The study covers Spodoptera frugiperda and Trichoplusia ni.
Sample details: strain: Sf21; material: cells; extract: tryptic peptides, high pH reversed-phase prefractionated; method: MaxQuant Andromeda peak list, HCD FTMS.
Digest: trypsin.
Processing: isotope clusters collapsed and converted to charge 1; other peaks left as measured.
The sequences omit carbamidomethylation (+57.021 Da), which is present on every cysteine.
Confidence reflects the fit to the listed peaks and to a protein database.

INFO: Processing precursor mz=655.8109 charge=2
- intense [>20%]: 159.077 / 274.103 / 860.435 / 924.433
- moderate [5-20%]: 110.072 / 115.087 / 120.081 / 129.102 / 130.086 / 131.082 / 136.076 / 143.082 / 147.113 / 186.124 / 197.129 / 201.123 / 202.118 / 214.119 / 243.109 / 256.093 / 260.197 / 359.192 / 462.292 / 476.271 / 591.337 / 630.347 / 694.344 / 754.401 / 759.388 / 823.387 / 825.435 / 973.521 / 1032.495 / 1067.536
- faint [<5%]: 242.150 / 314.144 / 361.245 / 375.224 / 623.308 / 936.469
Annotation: 274.103 b3, 860.435 y8-CH4SO, 924.433 y8, 159.077 b2, 260.197 y2, 147.113 y1, 694.344 y6, 129.102 y1-H2O, 823.387 y7, 630.347 y6-CH4SO, 759.388 y7-CH4SO, 131.082 a2, 130.086 y1-NH3, 476.271 y4, 256.093 b3-H2O, 973.521 y9-CH4SO, 375.224 y3, 623.308 y5
Proposed peptides:
#1 TGDITEAM(ox)TDLK (0.99)
Modifications: oxidation on M8
Chemical formula: C53H91N13O23S
Error: +0.1 ppm
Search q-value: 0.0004
Residues the ladder does not order: T1-G2